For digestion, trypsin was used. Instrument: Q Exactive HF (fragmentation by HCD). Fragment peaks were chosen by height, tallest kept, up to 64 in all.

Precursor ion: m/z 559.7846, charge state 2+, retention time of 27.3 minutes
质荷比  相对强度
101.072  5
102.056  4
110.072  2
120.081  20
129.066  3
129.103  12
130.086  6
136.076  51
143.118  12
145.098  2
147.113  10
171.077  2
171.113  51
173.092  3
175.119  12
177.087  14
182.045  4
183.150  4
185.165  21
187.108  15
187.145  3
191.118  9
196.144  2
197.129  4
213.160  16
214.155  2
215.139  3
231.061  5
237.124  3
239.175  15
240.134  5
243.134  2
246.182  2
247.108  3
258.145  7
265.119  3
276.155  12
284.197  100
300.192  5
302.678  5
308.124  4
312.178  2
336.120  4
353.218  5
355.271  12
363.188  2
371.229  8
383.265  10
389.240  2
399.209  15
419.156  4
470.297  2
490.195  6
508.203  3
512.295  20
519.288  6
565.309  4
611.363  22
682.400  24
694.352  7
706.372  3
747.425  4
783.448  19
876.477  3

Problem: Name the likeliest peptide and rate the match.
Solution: N(deam)GYTAVISHR
Confidence: 98%
Next best: n/a

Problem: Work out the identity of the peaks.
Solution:
110.072,Imm-H
136.076,Imm-Y
175.119,y1
284.197,internal-AVI
300.192,internal-VIS
308.124,a3
312.178,y2
336.120,b3
371.229,internal-AVIS
399.209,y3
419.156,b4-H2O
490.195,b5-H2O
508.203,b5
512.295,y4
611.363,y5
682.400,y6
783.448,y7

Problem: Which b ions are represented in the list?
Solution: b3 and b5.